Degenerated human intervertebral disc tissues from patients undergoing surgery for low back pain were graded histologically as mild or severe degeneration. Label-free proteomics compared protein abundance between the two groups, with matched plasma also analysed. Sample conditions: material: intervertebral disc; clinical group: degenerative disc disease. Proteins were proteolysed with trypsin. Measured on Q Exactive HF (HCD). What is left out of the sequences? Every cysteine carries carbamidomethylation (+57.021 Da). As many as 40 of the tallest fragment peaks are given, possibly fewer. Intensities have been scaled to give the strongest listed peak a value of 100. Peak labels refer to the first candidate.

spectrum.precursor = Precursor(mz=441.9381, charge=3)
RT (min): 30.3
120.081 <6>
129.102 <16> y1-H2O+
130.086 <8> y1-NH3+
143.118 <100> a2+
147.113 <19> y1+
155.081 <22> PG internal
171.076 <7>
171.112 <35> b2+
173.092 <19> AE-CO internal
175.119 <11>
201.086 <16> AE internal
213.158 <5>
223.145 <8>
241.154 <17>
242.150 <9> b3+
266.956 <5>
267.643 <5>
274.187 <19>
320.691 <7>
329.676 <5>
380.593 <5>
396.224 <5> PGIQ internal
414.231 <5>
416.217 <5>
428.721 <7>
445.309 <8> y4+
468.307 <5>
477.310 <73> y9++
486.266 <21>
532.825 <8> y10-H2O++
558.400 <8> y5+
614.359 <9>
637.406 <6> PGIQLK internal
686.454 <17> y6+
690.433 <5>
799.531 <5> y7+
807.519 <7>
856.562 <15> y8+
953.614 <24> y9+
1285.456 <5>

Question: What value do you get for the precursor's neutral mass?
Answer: Subtract 1.00728 from the m/z and multiply the result by 3: 1322.792 Da.

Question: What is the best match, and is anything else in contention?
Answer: AVAEPGIQLKAVK
Certainty: 99%

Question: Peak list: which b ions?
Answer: b2 and b3.

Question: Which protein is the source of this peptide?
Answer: Cartilage oligomeric matrix protein (COMP, P49747), residues 629 to 641; the same sequence is also encoded elsewhere (other genes: 1).